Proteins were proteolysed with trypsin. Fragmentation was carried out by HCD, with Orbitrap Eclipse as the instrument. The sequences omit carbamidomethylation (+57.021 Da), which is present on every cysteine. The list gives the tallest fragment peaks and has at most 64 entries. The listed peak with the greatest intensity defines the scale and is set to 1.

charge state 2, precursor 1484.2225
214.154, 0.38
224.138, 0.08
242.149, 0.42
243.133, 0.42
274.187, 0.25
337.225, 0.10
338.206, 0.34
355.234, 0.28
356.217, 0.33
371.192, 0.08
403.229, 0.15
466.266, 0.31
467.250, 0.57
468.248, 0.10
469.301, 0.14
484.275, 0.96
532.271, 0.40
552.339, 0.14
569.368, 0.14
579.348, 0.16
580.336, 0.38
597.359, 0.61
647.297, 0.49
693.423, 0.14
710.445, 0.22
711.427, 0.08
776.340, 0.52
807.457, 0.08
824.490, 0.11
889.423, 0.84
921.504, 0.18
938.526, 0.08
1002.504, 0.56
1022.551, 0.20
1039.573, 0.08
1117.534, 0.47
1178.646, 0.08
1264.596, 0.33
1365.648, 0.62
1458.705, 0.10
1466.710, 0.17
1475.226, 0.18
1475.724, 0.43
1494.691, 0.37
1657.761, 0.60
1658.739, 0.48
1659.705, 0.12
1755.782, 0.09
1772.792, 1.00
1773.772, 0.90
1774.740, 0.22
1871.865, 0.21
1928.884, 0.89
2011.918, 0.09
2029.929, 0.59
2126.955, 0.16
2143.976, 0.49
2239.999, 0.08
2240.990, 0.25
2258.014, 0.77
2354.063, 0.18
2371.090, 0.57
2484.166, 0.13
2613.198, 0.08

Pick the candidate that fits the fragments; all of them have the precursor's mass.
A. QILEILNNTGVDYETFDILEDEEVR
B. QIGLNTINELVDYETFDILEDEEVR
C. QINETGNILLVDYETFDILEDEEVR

The answer is QILEILNNTGVDYETFDILEDEEVR, option A.

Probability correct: 99%
Fragment ions: 274.187 -> y2 +VR, 403.229 -> y3 +E, 532.271 -> y4 +E, 647.297 -> y5 +D, 776.340 -> y6 +E, 889.423 -> y7 +L, 1002.504 -> y8 +I, 1117.534 -> y9 +D, 1264.596 -> y10 +F, 1365.648 -> y11 +T, 1494.691 -> y12 +E, 1657.761 -> y13 +Y, 1772.792 -> y14 +D, 1871.865 -> y15 +V, 1928.884 -> y16 +G, 2029.929 -> y17 +T, 2143.976 -> y18 +N, 2258.014 -> y19 +N, 2371.090 -> y20 +L, 2484.166 -> y21 +I, 2613.198 -> y22 +E, 242.149 -> b2 +QI, 355.234 -> b3 +L, 484.275 -> b4 +E, 597.359 -> b5 +I, 710.445 -> b6 +L, 824.490 -> b7 +N, 938.526 -> b8 +N, 1039.573 -> b9 +T, 2011.918 -> y17-H2O, 2126.955 -> y18-NH3, 2239.999 -> y19-H2O, 2240.990 -> y19-NH3, 2354.063 -> y20-NH3, 224.138 -> b2-H2O, 337.225 -> b3-H2O, 338.206 -> b3-NH3, 466.266 -> b4-H2O, 467.250 -> b4-NH3, 579.348 -> b5-H2O, 580.336 -> b5-NH3, 693.423 -> b6-NH3, 807.457 -> b7-NH3, 921.504 -> b8-NH3, 1022.551 -> b9-NH3, 1178.646 -> b11-NH3, 214.154 -> a2, 569.368 -> a5, 1475.226 -> p-H2O++, 1475.724 -> p-NH3++, 243.133 -> internal LE, 356.217 -> internal ILE, 469.301 -> internal ILEI